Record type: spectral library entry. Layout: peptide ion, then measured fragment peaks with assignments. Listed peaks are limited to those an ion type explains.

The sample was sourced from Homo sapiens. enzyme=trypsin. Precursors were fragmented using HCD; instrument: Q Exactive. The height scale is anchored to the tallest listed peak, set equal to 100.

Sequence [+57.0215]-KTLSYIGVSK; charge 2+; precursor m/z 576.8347
(967.55 54) [y9]
(949.53 5) [y9-H2O]
(866.50 52) [y8]
(820.45 9) [b7]
(753.41 25) [y7]
(666.38 10) [y6]
(567.83 5) [p-H2O²⁺]
(503.32 17) [y5]
(390.24 30) [y4]
(333.21 9) [y3]
(287.17 12) [b2]
(270.14 15) [b2-NH3]
(244.13 3) [internal GVS]
(234.14 67) [y2]
(226.12 10) [internal GVS-H2O]
(216.13 13) [y2-H2O]
(201.12 5) [internal LS]
(187.11 5) [internal VS]
(186.12 100) [b1]
(171.11 4) [internal IG]
(169.10 4) [internal VS-H2O]
(147.11 37) [y1]
(143.12 21) [internal IG-CO]
(136.08 26) [Y immonium]
(130.09 24) [y1-NH3]
(129.10 50) [y1-H2O]
Chance of being right: 0.90

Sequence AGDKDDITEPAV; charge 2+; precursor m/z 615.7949
(945.42 37) [b9]
(927.40 9) [b9-H2O]
(917.42 2) [a9]
(798.36 6) [b8-H2O]
(715.32 23) [b7]
(687.33 3) [a7]
(602.24 10) [b6]
(584.24 2) [b6-H2O]
(487.21 6) [b5]
(286.18 100) [y3]
(189.12 18) [y2]
(171.11 3) [y2-H2O]
(129.07 8) [b2]
(118.09 9) [y1]
(102.06 19) [E immonium]
(101.07 9) [a2]
Chance of being right: 0.99

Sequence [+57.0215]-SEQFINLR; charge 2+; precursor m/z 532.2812
(919.50 14) [y7]
(790.46 100) [y6]
(773.43 26) [y6-NH3]
(662.40 71) [y5]
(515.33 43) [y4]
(402.25 36) [y3]
(402.16 16) [b3]
(385.22 10) [y3-NH3]
(288.20 14) [y2]
(276.13 6) [internal QF]
(274.10 36) [b2]
(271.18 5) [y2-NH3]
(256.09 31) [b2-H2O]
(248.14 7) [internal QF-CO]
(246.11 79) [a2]
(228.13 11) [internal IN]
(175.12 36) [y1]
(158.09 7) [y1-NH3]
(120.08 39) [F immonium]
(117.07 97) [a1]
(102.06 21) [E immonium]
(101.07 24) [Q immonium]
Chance of being right: 0.85

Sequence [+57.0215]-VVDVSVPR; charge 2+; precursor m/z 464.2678
(771.43 14) [y7]
(672.37 48) [y6]
(557.34 16) [y5]
(458.27 10) [y4]
(371.24 2) [y3]
(371.19 5) [b3]
(302.13 2) [internal DVS]
(284.12 3) [internal DVS-H2O]
(272.17 7) [y2]
(256.17 4) [b2]
(255.14 12) [y2-NH3]
(228.17 43) [a2]
(215.10 2) [internal VD]
(187.11 2) [internal VS]
(175.12 4) [y1]
(158.09 1) [y1-NH3]
(129.10 100) [a1]
Chance of being right: 0.90